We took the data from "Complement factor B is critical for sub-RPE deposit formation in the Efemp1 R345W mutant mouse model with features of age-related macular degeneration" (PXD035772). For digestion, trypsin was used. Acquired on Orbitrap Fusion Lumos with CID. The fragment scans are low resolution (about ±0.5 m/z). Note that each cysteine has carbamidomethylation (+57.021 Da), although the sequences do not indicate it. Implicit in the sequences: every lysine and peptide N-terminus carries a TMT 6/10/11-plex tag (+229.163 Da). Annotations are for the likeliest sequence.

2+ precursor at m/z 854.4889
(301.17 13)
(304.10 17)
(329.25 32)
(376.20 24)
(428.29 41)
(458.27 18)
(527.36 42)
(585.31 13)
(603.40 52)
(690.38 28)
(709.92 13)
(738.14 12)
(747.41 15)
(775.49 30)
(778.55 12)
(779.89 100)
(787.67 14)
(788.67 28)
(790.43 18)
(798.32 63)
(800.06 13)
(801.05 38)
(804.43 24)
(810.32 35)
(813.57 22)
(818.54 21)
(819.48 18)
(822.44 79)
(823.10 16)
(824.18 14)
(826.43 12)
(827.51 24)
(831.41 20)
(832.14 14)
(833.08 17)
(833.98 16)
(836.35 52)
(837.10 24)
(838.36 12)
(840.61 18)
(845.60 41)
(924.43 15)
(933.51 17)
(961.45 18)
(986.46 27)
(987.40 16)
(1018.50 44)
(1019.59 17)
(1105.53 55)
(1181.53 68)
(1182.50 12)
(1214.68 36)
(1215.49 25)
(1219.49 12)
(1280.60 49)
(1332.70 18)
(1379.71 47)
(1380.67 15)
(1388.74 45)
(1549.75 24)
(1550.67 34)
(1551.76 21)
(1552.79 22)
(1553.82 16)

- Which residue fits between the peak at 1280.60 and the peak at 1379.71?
  The step is 99.11; valine (V) has residue mass 99.07 and matches it.

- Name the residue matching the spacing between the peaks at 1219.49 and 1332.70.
  The interval measures 113.21 and matches leucine or isoleucine (L/I), residue mass 113.08.

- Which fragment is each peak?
  376.20 [y1 +K]; 603.40 [y3 +NL]; 775.49 [y5 +GD]; 961.45 [y7 +GE]; 1018.50 [y8 +G]; 1181.53 [y9 +Y]; 1280.60 [y10 +V]; 1379.71 [y11 +V]; 329.25 [b1 +V]; 428.29 [b2 +V]; 527.36 [b3 +V]; 690.38 [b4 +Y]; 747.41 [b5 +G]; 804.43 [b6 +G]; 933.51 [b7 +E]; 1105.53 [b9 +GD]; 1219.49 [b10 +N]; 1332.70 [b11 +L]; 585.31 [y3-H2O]; 301.17 [a1]; 845.60 [p-H2O^2]; 1019.59 [y8 iso1]; 1182.50 [y9 iso1]; 1380.67 [y11 iso1]

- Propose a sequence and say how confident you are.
  VVVYGGEGDNLK 99%

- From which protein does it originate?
  E3 ubiquitin-protein ligase HECTD3 (Hectd3, Q3U487), residues 310 to 321.

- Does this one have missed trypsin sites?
  Zero missed sites.

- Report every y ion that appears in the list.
  y1, y3, y5, y7, y8, y9, y10 and y11.

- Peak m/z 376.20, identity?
  For m/z 376.20, the assignment is y1: the last residue (K), charge 1+.